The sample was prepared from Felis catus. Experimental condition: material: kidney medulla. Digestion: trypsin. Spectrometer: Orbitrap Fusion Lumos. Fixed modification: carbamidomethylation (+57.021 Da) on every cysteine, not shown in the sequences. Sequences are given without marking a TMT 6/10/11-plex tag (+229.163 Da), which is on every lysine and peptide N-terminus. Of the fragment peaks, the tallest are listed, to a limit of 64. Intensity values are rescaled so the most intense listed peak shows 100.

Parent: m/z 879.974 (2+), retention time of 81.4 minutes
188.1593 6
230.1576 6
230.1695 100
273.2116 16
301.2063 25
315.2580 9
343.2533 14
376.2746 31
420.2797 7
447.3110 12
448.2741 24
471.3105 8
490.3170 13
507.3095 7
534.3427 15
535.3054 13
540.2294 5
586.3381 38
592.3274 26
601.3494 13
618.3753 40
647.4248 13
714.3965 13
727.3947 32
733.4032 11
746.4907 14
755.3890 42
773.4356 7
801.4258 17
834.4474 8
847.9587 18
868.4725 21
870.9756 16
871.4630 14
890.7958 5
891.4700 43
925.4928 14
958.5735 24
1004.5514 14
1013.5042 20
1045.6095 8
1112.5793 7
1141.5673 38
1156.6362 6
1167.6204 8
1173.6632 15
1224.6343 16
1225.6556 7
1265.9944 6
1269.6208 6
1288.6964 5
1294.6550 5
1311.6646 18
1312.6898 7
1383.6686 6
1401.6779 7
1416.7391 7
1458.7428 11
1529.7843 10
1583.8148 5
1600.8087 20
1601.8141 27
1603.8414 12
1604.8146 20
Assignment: AFSGYLGTDQNK
Confidence: very high, 99%
Modified residues: only the fixed ones
Formula: C73[13C]8H125N17[15N]2O24
Calculated mass: 1757.9354 Da
Backbone bonds with an ion: 11 of 11
Protein match: S-formylglutathione hydrolase (ESD, A0ABI7ZFB1)
Neutral mass: 1757.933 Da
Order taken from the database: none
Peak annotations:
m/z 376.27: y1
m/z 490.32: y2
m/z 618.38: y3
m/z 733.40: y4
m/z 834.45: y5
m/z 891.47: y6
m/z 1004.55: y7
m/z 1167.62: y8
m/z 1224.63: y9
m/z 1311.66: y10
m/z 1458.74: y11
m/z 301.21: b1
m/z 448.27: b2
m/z 535.31: b3
m/z 592.33: b4
m/z 755.39: b5
m/z 868.47: b6
m/z 925.49: b7
m/z 1141.57: b9
m/z 1269.62: b10
m/z 1383.67: b11
m/z 601.35: y3-NH3
m/z 273.21: a1
m/z 420.28: a2
m/z 507.31: a3
m/z 727.39: a5
m/z 871.46: p-NH3^2+
m/z 230.17: cleaved tag